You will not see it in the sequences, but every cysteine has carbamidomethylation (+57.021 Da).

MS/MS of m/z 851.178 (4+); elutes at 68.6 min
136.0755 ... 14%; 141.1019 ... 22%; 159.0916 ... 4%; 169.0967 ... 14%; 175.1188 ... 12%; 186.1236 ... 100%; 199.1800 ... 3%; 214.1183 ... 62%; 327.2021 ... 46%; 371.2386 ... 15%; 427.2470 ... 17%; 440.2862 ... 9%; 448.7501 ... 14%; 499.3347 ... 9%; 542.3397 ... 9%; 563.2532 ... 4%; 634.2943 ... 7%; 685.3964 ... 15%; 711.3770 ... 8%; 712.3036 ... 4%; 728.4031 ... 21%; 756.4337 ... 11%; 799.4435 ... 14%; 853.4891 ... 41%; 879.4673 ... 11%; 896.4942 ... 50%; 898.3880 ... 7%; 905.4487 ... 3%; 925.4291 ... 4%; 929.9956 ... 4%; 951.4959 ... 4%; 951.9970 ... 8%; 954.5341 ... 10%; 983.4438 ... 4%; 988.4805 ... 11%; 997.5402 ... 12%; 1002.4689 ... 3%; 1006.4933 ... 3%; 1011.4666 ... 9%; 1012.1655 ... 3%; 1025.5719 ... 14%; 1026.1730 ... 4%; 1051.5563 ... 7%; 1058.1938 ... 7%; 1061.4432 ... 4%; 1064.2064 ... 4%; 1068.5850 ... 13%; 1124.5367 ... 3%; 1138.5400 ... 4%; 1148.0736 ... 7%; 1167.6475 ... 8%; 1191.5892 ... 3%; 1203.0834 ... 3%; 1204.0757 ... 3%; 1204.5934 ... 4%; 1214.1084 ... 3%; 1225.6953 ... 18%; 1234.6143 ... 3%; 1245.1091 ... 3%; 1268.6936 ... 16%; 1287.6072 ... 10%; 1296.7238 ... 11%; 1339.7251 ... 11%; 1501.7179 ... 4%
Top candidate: NVIIWGNHSSTQYPDVNHATVATPAGEK(+43.01)PVR
Match probability: 0.85
Chemical formula: C149H229N45O47
Calculated monoisotopic mass: 3400.6913 Da
Backbone bonds with an ion: 16 of 30
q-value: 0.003
Protein match: Malate dehydrogenase (KK1_023424, A0A151T1Y5)
Protein positions: 181-211
Species: Cajanus cajan
Precursor neutral mass: 3400.683 Da
Order not shown by the fragments: N1-V2, W5-H8, S9-Y13, P14-H18, G26-E27, P29-V30
Matched peaks: [(136.0755, "immonium Y"), (141.1019, "internal PA-CO"), (159.0916, "immonium W"), (169.0967, "internal PA"), (175.1188, "y1"), (186.1236, "y3^2"), (214.1183, "b2"), (327.2021, "b3"), (371.2386, "y3"), (440.2862, "b4"), (448.7501, "y8^2"), (542.3397, "y4"), (563.2532, "internal PDVNH"), (634.2943, "internal PDVNHA"), (711.3770, "y6-NH3"), (728.4031, "y6"), (799.4435, "y7"), (879.4673, "y8-NH3"), (896.4942, "y8"), (951.4959, "y18^2"), (951.9970, "y18^2 iso1"), (997.5402, "y9"), (1051.5563, "y10-NH3"), (1068.5850, "y10"), (1167.6475, "y11"), (1191.5892, "b11-H2O"), (1203.0834, "b22^2"), (1234.6143, "y23^2"), (1268.6936, "y12"), (1339.7251, "y13")]

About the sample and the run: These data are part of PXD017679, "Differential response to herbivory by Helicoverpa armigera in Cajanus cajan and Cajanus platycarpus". Material from Cajanus cajan was analysed. Recorded for this sample: material: leaf. Proteins were digested with trypsin. Instrument of acquisition: Q Exactive HF.